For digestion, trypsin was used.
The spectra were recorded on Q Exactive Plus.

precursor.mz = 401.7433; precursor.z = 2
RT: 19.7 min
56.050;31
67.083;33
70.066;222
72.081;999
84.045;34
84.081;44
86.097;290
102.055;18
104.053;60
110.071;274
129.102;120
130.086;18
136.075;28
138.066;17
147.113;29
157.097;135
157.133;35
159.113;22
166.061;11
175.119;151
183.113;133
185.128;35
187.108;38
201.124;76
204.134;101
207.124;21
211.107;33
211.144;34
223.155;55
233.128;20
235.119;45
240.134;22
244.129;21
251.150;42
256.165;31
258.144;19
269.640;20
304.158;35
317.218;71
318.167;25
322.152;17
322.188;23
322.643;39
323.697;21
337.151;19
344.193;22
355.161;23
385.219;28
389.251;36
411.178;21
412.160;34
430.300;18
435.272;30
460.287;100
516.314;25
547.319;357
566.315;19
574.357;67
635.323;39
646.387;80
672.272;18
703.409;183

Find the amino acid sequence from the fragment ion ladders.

The precursor is at m/z 401.7433, its charge is 2+, and its neutral mass is 801.472 Da.

Stepping through the y ions from the C-terminus, beginning from water plus a proton (19.018):
y1 175.119: +156.101 = R
y3 389.251: +214.132 = a gap consistent with L/I + T
y4 460.287: +71.036 = A
y5 547.319: +87.032 = S
y6 646.387: +99.068 = V
y7 703.409: +57.022 = G
Beyond the last y ion, up to the whole peptide (MH+): 99.07 = V

b ladder from the N-terminus, baseline proton = 1.007:
b 157.097: +156.090 = a gap consistent with R, or G + V
b 256.165: +99.068 = V

Reading, N- to C-terminus: VGVSA[214.132]R (unresolved stretches are given as masses).

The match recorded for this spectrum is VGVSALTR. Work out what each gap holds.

214.132: LT, 214.132 by calculation
Calculated mass 801.471 Da; observed 801.472 Da.

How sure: 0.99
Fragment ions:
- 175.12: y1 +R
- 389.25: y3 +LT
- 460.29: y4 +A
- 547.32: y5 +S
- 646.39: y6 +V
- 323.70: y6 2+
- 703.41: y7 +G
- 157.10: b2 +VG
- 256.17: b3 +V
- 129.10: a2
- 157.13: internal AL-CO
- 159.11: internal VS-CO
- 185.13: internal AL
- 187.11: internal VS
- 240.13: internal VSA-H2O
- 244.13: internal GVS
- 258.14: internal VSA
- 72.08: imm(V)
- 86.10: imm(L/I)
Further peaks fit a co-eluting peptide: HLALMPHPER (3+, m/z 400.88): b2 251.15, b3 322.19, b4 435.27, b5 566.32, y5 635.32